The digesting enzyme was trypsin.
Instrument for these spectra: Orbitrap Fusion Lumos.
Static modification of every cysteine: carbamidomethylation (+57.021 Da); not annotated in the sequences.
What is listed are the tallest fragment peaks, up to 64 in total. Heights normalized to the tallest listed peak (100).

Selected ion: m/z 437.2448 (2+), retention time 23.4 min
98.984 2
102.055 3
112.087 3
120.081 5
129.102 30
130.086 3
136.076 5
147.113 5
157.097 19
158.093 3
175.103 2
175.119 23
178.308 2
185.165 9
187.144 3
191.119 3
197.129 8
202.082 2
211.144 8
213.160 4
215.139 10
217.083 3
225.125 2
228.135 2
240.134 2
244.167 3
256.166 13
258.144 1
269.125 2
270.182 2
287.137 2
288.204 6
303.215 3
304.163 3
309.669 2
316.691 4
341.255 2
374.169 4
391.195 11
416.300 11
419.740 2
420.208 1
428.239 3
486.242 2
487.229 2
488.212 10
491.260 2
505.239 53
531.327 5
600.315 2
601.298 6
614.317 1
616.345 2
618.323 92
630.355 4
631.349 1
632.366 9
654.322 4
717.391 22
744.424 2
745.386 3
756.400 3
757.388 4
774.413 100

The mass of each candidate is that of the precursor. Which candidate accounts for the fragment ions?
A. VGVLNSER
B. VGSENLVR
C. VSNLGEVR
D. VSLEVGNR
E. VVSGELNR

A, that is, VGVLNSER. b and y ion matches: 10 for A, 5 for B, 2 for C, 2 for D and 2 for E.

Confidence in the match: high
Fragment assignments: y(1) = 175.119, y(2) = 304.163, y(3) = 391.195, y(4) = 505.239, y(5) = 618.323, y(5)²⁺ = 309.669, y(6) = 717.391, y(7) = 774.413, b(2) = 157.097, b(3) = 256.166, y(1)-NH3 = 158.093, y(2)-NH3 = 287.137, y(3)-NH3 = 374.169, y(4)-H2O = 487.229, y(4)-NH3 = 488.212, y(5)-H2O = 600.315, y(5)-NH3 = 601.298, y(7)-H2O = 756.400, y(7)-NH3 = 757.388, a(2) = 129.102, precursor-H2O²⁺ = 428.239, internal VL-CO = 185.165, internal NS = 202.082, internal VL = 213.160, internal SE = 217.083, internal LN = 228.135, internal GVL = 270.182, imm(E) = 102.055, imm(R-NH3) = 112.087